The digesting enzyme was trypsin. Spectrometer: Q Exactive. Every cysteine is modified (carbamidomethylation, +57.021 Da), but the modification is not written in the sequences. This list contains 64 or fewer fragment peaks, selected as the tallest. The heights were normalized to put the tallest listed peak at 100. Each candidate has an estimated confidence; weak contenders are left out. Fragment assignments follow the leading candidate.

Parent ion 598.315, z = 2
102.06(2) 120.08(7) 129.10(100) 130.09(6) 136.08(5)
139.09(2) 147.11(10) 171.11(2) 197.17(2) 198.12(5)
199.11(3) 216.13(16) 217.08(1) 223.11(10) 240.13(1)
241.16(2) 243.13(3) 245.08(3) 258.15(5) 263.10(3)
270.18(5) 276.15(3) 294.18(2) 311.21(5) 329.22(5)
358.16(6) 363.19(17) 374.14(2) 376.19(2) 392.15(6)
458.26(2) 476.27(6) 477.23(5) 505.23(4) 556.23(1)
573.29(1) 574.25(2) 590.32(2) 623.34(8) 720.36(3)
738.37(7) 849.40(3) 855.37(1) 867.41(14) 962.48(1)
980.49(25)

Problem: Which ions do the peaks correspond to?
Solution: immonium E at 102.06 | immonium F at 120.08 | y1-18 at 129.10 | y1-17 at 130.09 | y1 at 147.11 | a2 at 217.08 | b2 at 245.08 | b3 at 358.16 | y4-18 at 458.26 | y4 at 476.27 | b5 at 573.29 | y5 at 623.34 | b6 at 720.36

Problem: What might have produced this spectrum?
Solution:
- [Acetyl]-DSIKSFSELK - fairly confident
- [Acetyl]-DSIKSFSLEK - doubtful
The peaks leave doubt about the order of one residue pair.

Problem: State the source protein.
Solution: Superfamily II DNA/RNA helicase (HNP76_001005, A0A7W8LLS6, Treponema ruminis), residues 2 to 11.

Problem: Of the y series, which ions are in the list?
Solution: y1, y4 and y5.

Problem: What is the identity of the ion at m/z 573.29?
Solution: m/z 573.29 = b5; the first 5 residues (DSIKS), charge 1+.